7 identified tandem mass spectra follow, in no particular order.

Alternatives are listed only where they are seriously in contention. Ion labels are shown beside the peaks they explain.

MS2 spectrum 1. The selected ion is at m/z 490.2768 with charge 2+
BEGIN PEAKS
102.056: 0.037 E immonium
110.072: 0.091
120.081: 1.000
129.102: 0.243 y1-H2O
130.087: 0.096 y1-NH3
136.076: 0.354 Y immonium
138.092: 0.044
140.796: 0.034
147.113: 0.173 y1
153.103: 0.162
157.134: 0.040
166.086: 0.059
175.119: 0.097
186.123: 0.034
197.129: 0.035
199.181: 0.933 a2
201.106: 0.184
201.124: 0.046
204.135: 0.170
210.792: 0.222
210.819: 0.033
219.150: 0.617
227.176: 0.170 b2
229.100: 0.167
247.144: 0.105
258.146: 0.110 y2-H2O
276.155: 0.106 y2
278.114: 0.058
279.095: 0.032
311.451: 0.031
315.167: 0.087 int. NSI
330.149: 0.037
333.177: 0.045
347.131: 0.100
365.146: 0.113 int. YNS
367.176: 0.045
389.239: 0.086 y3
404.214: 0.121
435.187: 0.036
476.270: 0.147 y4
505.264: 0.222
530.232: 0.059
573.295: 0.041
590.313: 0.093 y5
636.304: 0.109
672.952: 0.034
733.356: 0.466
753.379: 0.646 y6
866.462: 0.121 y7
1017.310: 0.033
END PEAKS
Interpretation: LLYNSIEK, 99%

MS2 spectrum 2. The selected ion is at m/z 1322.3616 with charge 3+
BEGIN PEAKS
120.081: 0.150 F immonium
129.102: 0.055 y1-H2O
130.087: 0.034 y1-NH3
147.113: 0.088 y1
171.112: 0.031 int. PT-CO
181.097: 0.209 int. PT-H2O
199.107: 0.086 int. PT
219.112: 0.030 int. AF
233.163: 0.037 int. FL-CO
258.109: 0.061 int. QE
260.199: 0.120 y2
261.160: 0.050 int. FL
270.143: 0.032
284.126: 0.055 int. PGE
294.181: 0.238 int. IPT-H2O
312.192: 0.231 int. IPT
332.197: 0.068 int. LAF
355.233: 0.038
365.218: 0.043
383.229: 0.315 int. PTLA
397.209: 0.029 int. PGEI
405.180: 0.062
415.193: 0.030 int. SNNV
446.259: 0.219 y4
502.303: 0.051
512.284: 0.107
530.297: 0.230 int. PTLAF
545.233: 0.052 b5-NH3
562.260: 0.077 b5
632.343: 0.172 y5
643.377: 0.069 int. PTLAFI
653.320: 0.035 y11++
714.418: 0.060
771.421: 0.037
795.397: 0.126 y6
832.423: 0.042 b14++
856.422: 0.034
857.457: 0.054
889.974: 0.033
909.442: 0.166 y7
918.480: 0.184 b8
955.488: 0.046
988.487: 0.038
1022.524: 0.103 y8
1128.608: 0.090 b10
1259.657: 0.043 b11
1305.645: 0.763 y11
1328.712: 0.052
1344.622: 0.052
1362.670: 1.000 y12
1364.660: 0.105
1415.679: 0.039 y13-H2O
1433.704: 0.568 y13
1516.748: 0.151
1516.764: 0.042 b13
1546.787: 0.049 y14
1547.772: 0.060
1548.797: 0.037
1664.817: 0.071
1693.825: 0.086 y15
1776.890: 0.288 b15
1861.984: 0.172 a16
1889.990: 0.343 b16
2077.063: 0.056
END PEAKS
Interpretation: FSNNVVTRPLMQEFLIPTLAFIAGPGEINYWGELK, 99%

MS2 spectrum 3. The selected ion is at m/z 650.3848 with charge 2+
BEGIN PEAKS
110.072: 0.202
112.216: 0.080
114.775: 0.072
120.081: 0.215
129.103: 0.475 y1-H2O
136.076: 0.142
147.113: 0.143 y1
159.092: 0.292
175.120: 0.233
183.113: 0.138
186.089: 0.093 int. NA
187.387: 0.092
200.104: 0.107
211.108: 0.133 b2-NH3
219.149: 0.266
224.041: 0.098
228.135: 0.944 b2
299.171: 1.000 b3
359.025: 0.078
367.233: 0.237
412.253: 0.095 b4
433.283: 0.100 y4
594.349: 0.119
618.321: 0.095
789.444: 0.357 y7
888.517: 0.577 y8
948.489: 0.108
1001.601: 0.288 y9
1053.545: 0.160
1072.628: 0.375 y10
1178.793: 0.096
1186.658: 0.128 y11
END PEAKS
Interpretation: LNALVNEISAKK, 99%

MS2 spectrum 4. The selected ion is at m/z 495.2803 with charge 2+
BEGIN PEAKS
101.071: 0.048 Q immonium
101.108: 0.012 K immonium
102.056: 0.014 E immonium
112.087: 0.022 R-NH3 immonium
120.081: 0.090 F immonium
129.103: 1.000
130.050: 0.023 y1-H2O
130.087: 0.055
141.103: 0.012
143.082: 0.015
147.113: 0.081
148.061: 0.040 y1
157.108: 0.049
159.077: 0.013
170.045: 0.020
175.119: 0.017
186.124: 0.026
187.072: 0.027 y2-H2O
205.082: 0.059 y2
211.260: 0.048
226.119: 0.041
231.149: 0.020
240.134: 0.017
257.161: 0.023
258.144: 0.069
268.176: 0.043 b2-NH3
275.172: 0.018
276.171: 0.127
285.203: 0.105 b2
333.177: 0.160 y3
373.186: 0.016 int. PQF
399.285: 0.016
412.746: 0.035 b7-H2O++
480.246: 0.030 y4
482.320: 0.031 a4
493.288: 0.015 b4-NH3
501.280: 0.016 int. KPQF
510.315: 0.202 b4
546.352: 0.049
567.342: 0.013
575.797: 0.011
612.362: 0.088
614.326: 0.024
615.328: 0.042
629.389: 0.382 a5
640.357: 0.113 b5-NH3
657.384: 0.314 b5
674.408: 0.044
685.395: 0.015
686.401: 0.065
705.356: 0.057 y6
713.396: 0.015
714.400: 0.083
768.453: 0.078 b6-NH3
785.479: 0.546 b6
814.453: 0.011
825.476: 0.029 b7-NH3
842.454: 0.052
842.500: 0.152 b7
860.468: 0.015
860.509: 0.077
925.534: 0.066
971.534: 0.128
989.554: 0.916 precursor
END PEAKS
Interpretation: RKPQFKGE, 99%

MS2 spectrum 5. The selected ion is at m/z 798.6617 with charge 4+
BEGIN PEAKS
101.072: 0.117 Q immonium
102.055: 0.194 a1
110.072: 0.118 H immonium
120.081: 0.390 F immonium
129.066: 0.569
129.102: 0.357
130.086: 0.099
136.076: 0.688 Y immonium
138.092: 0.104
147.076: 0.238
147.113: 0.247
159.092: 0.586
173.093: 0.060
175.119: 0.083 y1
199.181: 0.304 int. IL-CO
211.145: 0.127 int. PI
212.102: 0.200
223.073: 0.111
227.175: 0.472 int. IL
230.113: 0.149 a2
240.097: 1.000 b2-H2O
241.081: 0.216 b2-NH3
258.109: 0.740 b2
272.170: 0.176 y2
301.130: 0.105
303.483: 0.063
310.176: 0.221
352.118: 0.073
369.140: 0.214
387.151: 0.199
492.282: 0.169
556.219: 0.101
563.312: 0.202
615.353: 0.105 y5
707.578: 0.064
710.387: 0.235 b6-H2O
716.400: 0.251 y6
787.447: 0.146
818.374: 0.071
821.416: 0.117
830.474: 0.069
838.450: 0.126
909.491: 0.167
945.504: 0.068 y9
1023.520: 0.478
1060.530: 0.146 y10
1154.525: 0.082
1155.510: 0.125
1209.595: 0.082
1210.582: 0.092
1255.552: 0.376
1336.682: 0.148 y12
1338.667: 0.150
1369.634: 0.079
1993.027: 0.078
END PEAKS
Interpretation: EQFPILHQQVNGHDLVYLDSAATSQKPR, 90%

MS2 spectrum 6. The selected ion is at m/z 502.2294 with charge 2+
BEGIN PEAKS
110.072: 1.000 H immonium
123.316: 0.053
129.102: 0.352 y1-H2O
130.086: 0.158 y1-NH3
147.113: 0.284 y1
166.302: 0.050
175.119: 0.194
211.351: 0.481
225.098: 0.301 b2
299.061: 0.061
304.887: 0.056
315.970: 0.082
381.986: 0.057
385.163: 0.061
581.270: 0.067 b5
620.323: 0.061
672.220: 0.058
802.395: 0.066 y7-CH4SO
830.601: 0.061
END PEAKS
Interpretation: HSIQDM(+15.99)EK, 90%

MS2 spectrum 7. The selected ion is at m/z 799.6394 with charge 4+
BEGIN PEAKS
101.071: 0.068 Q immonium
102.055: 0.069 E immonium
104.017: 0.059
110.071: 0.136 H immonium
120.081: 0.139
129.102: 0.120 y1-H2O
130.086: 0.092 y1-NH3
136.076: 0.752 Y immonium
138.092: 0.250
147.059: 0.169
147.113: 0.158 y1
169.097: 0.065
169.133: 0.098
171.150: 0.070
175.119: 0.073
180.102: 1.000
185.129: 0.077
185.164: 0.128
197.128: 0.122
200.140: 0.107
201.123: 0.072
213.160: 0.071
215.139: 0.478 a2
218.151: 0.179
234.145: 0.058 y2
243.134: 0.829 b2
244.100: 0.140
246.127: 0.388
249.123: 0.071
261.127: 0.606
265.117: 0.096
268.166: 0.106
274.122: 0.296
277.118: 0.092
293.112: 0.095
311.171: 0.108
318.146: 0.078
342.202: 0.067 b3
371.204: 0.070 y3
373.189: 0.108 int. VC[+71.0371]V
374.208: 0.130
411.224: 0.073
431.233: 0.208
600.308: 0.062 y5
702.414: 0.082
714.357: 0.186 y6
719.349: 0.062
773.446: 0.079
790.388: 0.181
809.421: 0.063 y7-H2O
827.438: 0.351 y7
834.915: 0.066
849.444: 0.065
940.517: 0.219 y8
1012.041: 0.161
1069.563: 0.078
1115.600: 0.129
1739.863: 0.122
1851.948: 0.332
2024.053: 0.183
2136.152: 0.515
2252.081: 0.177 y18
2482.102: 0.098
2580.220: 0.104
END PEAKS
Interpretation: IEVC[+71.0371]VVDDPMEREIYETYIINTQHSK, 90%

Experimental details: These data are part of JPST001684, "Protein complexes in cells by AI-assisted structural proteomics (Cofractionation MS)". Species of origin: Bacillus subtilis subsp. subtilis str. 168. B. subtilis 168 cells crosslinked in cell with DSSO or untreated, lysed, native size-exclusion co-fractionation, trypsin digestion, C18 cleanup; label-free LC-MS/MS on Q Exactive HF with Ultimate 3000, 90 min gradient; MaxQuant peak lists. The protease used was trypsin.